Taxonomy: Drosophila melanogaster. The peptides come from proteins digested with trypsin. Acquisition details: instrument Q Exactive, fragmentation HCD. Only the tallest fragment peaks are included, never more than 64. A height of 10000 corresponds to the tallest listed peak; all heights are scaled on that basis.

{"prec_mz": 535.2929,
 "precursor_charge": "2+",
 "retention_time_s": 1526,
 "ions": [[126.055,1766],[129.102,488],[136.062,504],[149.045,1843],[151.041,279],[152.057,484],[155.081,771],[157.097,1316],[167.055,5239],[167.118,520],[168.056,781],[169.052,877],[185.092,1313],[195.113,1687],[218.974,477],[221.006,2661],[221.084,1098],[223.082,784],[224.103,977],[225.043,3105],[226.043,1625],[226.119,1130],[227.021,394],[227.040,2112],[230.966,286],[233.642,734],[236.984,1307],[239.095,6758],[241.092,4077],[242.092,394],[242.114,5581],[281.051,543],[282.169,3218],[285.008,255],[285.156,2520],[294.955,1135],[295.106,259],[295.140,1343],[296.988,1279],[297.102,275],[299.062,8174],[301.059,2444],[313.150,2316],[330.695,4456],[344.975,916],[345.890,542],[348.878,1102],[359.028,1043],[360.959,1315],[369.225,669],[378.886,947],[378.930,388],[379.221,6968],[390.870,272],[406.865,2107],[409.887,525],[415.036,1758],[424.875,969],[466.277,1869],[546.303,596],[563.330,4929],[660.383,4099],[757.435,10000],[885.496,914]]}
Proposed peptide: SPGAPPPPPPR (prob. 99%)
Modifications: none | Elemental formula: C49H76N14O13 | Calculated mass: 1068.5716 Da | Matched intensity: 47% | Observed mass: 1068.571 Da | Residues whose order the peaks leave open: S1-P2, P9-R11
Labelled peaks:
y7 757.435
y7^2+ 379.221
b3 242.114
y5 563.330
y6^2+ 330.695
y6 660.383
y5^2+ 282.169
a4 285.156
b4 313.150
y4 466.277
internal PP 195.113
b4-H2O 295.140
a2 157.097
b2 185.092
internal PGA 226.119
b3-H2O 224.103
y9 885.496
internal PG 155.081
y3 369.225
y5-NH3 546.303
internal PP-CO 167.118